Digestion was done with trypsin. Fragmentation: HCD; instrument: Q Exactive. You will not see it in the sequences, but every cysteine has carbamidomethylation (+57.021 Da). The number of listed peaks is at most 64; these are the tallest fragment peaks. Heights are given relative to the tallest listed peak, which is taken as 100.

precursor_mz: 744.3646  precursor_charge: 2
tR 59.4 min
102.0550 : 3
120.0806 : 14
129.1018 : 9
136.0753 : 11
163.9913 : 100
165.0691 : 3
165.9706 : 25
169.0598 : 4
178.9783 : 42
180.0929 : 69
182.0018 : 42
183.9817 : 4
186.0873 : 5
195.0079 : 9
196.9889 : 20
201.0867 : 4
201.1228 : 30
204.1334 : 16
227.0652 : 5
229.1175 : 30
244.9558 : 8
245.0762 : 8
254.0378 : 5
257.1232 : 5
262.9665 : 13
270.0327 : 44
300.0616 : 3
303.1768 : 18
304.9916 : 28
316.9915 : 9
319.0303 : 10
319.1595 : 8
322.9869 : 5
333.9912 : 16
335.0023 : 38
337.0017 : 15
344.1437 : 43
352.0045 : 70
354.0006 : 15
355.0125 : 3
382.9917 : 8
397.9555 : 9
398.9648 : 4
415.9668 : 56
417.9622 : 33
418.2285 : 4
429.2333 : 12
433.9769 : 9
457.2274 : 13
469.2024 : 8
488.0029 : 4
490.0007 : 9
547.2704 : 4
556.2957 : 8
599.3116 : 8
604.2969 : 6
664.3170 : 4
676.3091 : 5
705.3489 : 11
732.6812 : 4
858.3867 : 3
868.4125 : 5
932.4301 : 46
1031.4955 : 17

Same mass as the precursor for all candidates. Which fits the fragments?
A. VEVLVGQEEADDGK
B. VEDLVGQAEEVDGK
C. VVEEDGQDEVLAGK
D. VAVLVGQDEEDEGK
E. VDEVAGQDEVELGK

B.

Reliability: very high, 99%
Peaks accounted for: 102.0550 imm. E; 129.1018 y(1)-H2O; 201.1228 a(2); 204.1334 y(2); 229.1175 b(2); 257.1232 GQA internal; 319.1595 y(3); 344.1437 b(3); 418.2285 y(4); 429.2333 a(4); 457.2274 b(4); 547.2704 y(5); 556.2957 b(5); 676.3091 y(6); 858.3867 y(8)-NH3; 932.4301 y(9); 1031.4955 y(10)